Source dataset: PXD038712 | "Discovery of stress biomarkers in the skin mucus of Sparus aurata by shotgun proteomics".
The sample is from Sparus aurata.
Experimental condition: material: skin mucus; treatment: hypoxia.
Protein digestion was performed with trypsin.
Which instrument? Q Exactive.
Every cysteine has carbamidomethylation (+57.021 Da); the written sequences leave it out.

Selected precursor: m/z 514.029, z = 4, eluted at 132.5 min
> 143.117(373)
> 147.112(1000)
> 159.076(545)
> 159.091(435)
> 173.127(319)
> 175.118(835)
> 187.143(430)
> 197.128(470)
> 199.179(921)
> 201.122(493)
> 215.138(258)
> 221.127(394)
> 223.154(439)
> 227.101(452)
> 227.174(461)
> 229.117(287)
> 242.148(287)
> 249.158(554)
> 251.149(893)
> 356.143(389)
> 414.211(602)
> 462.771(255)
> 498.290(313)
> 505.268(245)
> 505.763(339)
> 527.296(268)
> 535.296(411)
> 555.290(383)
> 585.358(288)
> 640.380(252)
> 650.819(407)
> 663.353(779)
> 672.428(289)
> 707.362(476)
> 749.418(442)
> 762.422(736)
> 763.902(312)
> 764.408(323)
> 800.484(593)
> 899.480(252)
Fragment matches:
175.118: y1
249.158: a2
414.211: internal YLH
505.763: y8-NH3++
527.296: b4
535.296: y4
555.290: y14+++
640.380: b5
650.819: y11++
663.353: y5
707.362: y12++
762.422: y6
763.902: y13++
764.408: y13++ 13C
899.480: y7
Matches:
1. IYLHLLSADQHVQFVNR (prob. 99%)
Explained intensity: 38%
Source protein: N-alpha-acetyltransferase 25, NatB auxiliary subunit (NAA25, A0A671UG68)